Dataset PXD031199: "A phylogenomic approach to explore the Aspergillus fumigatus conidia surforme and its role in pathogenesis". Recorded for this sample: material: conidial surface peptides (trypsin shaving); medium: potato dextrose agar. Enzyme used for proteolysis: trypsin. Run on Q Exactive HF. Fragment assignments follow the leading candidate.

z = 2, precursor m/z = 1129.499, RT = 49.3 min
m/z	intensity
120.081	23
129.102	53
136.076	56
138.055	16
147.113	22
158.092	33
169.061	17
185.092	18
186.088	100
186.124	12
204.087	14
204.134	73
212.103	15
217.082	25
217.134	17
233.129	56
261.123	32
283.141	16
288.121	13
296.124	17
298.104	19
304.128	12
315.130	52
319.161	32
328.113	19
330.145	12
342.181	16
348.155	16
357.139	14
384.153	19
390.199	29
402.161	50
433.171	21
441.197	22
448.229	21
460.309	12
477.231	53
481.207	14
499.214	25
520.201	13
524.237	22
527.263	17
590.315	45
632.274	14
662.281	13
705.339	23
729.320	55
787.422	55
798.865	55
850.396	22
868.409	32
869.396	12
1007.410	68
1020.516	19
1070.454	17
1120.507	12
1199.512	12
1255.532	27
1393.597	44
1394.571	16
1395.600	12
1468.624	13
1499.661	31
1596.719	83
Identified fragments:
imm(F) 120.081
y1-18 129.102
imm(Y) 136.076
y1 147.113
a2 158.092
b2-17 169.061
internal-SP 185.092
b2 186.088
y2-18 186.124
y2 204.134
internal-ES 217.082
internal-PY-28 233.129
internal-PY 261.123
internal-AES 288.121
b3-17 298.104
b3 315.130
y3 319.161
internal-SPY-18 330.145
internal-PPF 342.181
internal-SPY 348.155
b4-18 384.153
y4 390.199
b4 402.161
y5 477.231
b5-18 481.207
b5 499.214
internal-PPFGGA 527.263
y6 590.315
b6 662.281
y7 705.339
y16^2 798.865
y8-18 850.396
y8 868.409
y10 1070.454
precursor-18^2 1120.507
y13 1255.532
y15 1499.661
y16 1596.719
Matches: {"NAESPYPPFGGASDYDLSADGK": "firm, 99%"}
Molecular formula: C99H140N24O37
Monoisotopic mass: 2256.9811 Da
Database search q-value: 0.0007